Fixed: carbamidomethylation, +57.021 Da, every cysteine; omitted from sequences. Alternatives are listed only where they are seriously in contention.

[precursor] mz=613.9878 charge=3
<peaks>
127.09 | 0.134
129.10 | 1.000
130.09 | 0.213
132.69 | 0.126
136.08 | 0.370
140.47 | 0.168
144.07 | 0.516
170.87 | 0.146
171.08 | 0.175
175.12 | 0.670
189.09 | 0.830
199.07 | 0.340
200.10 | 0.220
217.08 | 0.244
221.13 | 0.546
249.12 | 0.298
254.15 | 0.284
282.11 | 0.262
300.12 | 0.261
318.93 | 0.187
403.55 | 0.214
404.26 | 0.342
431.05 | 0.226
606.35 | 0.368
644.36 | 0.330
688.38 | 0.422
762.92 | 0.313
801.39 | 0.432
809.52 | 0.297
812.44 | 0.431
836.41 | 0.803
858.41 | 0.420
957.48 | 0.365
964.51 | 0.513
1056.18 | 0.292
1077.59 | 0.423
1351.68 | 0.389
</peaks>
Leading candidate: DTTFAQVLKDDTTTKR
Confidence: 0.99
Modified residues: none
Molecular formula: C78H130N22O29
Calculated monoisotopic mass: 1838.9374 Da
Matched intensity: 52%
Bonds covered: 8 of 15
Species: Mus musculus
Order not shown by the fragments: D1-T2, T3-F4, A5-V7, T14-K15
Labelled peaks: 175.12: y1 | 404.26: y3 | 606.35: y5 | 836.41: y7 | 964.51: y8 | 1077.59: y9 | 688.38: y12++ | 812.44: y14++ | 217.08: b2 | 644.36: y11-NH3++ | 199.07: b2-H2O | 300.12: b3-H2O | 189.09: a2 | 200.10: int AQ | 221.13: int TF-CO | 249.12: int TF

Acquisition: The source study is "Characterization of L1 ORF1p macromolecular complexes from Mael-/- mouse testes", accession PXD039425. The sample analysed here came from Mus musculus. Recorded for this sample: strain: C57BL/6; material: testis extract; genotype: Mael knockout; time: 3 months of age; treatment: anti-ORF1p immunoprecipitation; rnase treatment: none. Digestion of the proteins employed trypsin. Spectra were recorded on Q Exactive using HCD fragmentation.